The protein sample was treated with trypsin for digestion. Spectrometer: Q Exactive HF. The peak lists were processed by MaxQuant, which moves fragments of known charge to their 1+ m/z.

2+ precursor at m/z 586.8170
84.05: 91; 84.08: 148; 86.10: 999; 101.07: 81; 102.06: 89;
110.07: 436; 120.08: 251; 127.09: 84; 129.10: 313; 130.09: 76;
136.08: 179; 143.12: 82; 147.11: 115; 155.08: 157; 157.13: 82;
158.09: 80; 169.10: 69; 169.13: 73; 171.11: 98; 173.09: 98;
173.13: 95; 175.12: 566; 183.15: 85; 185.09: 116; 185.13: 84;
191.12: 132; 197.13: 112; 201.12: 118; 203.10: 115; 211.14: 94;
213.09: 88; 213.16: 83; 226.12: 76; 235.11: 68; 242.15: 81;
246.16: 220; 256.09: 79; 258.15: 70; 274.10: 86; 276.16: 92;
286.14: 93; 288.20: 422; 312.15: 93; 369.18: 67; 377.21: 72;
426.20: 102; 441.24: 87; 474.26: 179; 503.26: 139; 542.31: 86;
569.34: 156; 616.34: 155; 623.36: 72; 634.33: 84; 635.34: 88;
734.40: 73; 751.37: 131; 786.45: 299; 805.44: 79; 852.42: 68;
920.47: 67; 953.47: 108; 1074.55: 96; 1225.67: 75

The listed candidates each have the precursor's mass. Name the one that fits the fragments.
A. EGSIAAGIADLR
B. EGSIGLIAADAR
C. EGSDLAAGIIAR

EGSIGLIAADAR, labeled B.

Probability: 99%
Labelled peaks: 86.10 -> immonium L/I | 175.12 -> y1 | 786.45 -> y8 | 246.16 -> y2 | 616.34 -> y6 | 503.26 -> y5 | 426.20 -> b5-H2O | 84.05 -> immonium E-H2O | 102.06 -> a1 | 274.10 -> b3 | 158.09 -> y1-NH3 | 256.09 -> b3-H2O | 258.15 -> int GSI | 369.18 -> b4-H2O